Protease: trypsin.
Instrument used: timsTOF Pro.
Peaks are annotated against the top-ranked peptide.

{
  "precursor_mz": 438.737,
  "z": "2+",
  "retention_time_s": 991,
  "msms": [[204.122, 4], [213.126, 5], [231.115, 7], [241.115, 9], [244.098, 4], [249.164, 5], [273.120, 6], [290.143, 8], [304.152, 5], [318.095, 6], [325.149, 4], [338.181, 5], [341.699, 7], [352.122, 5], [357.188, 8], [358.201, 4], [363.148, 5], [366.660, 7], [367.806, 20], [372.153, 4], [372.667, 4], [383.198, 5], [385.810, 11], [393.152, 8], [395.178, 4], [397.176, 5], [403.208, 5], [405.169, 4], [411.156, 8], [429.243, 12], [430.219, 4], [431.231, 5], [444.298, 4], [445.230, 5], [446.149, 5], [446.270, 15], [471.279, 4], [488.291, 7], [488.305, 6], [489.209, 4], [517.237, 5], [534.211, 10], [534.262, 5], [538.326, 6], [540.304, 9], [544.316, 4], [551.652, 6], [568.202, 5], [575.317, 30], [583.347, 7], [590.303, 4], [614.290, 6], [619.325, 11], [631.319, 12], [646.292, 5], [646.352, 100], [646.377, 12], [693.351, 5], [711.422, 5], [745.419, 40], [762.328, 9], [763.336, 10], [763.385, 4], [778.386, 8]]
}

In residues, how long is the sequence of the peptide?
Residues: 8.

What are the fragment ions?
446.27 [y4]; 575.32 [y5 +E]; 646.35 [y6 +A]; 745.42 [y7 +V]; 231.12 [b2 +MV]; 429.24 [y4-NH3]; 430.22 [precursor-NH3++]

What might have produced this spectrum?
MVAEGITR
ID confidence: near certain